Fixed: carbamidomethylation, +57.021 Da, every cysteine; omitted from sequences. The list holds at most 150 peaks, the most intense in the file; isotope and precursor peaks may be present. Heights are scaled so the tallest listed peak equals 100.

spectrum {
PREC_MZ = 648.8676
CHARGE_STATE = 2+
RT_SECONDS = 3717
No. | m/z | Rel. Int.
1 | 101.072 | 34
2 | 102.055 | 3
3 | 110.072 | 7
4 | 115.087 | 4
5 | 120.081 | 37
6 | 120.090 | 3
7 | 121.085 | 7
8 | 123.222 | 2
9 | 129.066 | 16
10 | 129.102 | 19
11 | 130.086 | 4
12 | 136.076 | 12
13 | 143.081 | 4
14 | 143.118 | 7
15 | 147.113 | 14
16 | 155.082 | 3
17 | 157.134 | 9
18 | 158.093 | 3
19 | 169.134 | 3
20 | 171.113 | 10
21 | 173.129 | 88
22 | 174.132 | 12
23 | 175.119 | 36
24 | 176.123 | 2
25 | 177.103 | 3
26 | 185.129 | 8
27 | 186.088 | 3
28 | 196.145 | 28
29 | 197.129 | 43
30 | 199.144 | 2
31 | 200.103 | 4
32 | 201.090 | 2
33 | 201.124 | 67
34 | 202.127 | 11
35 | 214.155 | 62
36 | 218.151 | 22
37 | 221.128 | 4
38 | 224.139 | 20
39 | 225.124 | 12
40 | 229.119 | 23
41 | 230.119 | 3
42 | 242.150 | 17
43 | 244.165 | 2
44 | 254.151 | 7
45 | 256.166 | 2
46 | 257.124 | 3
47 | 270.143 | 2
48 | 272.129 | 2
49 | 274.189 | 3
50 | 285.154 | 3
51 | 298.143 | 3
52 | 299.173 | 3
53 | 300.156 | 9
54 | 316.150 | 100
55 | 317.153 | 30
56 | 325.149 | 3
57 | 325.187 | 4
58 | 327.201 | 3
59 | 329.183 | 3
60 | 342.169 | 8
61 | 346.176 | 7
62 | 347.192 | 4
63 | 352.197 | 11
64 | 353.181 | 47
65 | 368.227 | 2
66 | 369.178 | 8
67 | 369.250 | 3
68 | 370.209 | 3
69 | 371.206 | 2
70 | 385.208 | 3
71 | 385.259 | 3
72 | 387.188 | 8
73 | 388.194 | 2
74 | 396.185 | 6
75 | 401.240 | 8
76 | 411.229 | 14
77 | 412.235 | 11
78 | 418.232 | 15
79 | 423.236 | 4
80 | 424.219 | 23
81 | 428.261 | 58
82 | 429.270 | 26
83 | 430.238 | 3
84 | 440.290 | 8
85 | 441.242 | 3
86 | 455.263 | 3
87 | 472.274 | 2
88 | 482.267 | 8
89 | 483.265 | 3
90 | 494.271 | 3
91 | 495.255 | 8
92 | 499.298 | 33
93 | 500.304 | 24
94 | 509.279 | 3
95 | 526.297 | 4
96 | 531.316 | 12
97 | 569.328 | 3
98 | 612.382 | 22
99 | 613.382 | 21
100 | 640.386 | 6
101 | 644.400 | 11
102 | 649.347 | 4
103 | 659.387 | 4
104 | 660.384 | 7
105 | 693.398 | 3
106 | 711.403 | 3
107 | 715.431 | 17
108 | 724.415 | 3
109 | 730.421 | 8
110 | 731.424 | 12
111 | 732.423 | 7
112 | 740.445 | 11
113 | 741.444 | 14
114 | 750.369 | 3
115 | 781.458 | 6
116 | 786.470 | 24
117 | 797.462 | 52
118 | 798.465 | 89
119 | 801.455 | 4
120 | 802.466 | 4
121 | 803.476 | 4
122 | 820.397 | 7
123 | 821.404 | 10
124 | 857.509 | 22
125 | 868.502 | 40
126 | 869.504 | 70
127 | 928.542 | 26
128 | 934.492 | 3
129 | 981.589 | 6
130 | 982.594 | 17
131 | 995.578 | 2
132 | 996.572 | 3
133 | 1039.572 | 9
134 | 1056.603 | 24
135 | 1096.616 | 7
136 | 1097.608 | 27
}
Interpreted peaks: 101.07 Imm-Q | 158.09 y1-NH3 | 173.13 a2 | 174.13 a2 M+1 | 175.12 y1 | 176.12 y1 M+1 | 201.12 b2 | 202.13 b2 M+1 | 254.15 internal PGV | 257.12 internal AGQ | 274.19 y2 | 298.14 b3-H2O | 299.17 internal GQL | 300.16 internal DLA | 316.15 b3 | 317.15 b3 M+1 | 325.19 internal APGV | 411.23 b4-H2O | 428.26 y4 | 482.27 b5-H2O | 499.30 y5 | 612.38 y6 | 740.45 y7 | 797.46 y8 | 868.50 y9 | 981.59 y10 | 1096.62 y11
Top candidate: SLDLAGQLAPGVR
Assignment confidence: very strong
Molecular formula: C56H97N17O18 | Theoretical neutral mass: 1295.7197 Da | Precursor mass error: +0.7 ppm | Residues whose order the peaks leave open: S1-L2, P10-G11
Apparently also in the isolation window: QIQAAAALLAEAK, 2+, precursor 649.38. Ions: 147.11 y1 | 218.15 y2 | 242.15 b2 | 347.19 y3 | 370.21 b3 | 418.23 y4 | 531.32 y5 | 644.40 y6 | 715.43 y7 | 786.47 y8 | 857.51 y9 | 928.54 y10 | 1056.60 y11

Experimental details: This sample is of Microbacterium sp. origin. Proteins were proteolysed with trypsin. MS used: Q Exactive HF.